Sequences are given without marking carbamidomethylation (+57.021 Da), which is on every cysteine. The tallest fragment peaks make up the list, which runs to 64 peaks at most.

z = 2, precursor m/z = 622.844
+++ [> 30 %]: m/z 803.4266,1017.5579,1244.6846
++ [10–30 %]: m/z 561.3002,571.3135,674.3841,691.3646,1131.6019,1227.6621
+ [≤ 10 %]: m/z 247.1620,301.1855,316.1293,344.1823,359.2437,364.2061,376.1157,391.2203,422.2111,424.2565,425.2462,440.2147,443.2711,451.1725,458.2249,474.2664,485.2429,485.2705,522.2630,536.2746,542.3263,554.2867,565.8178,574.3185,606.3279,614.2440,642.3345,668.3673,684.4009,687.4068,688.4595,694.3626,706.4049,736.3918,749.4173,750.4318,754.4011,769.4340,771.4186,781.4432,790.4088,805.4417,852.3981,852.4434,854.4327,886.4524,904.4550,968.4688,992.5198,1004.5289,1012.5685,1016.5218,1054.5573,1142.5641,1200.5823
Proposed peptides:
- INK(+86.04)ELSDLAR | 90%
Modified residues: hydroxyisobutyrylation on K3 | Elemental formula: C53H93N15O19 | Share of listed intensity explained: 67% | Backbone bonds with an ion: 7 of 9 | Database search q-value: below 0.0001 | Species: Mus musculus | Measured neutral mass: 1243.673 Da
Peak labels:
- y3 +LAR, 359.2437
- y4 +D, 474.2664
- y5 +S, 561.3002
- y6 +L, 674.3841
- y7 +E, 803.4266
- y8 +K(+86.04), 1017.5579
- y9 +N, 1131.6019
- b4, 571.3135
- b6 +LS, 771.4186
- b7 +D, 886.4524
- b3-H2O, 424.2565
- b4-NH3, 554.2867
- b6-NH3, 754.4011
- p, 1244.6846
- int K(+86.04)E, 344.1823
- int NK(+86.04)E-H2O, 440.2147
- int NK(+86.04)E, 458.2249

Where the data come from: Organism: Mus musculus. Sample details: material: kidney. Protease for the digest: trypsin. Acquired on timsTOF Pro. The peak lists were processed by MaxQuant, which moves fragments of known charge to their 1+ m/z.